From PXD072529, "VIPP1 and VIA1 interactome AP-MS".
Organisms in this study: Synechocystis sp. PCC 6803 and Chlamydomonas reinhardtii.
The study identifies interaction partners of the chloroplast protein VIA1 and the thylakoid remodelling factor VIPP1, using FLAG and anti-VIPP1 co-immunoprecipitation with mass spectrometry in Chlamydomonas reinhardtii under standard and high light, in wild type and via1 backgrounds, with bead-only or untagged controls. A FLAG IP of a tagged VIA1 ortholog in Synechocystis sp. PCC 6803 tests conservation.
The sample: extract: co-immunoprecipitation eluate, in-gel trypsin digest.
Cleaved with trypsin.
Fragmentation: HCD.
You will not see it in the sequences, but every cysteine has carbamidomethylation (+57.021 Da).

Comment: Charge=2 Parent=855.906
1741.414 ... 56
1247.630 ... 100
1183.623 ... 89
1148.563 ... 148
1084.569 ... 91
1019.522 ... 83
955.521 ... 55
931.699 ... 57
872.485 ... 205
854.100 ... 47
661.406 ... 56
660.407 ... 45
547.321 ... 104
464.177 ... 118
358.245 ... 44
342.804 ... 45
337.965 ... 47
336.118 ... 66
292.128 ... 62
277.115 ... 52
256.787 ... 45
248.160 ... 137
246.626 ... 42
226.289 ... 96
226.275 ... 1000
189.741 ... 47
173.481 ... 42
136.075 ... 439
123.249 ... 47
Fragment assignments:
  136.075 Imm-Y
  872.485 y7
  1148.563 y9
  248.160 y2
  464.177 b4
  547.321 y4
  1247.630 y10
  1084.569 y9-CH4SO
  1019.522 y8
  336.118 b3
  292.128 int(YQ)
  955.521 y8-CH4SO
  660.407 y5
Sequence: DGYQVEM(ox)PDIWLTK 0.99
Modifications: oxidation on M7 | Formula: C77H115N17O25S | Monoisotopic mass: 1709.7971 Da | Explained intensity: 48% | Bonds covered: 8 of 13 | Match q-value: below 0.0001 | Source protein: Alpha-1,4 glucan phosphorylase (PHOA, Q2VA40) | Protein positions: 201-214 | Residues the ladder does not order: D1-Y3, P8-D9, W11-L12, T13-K14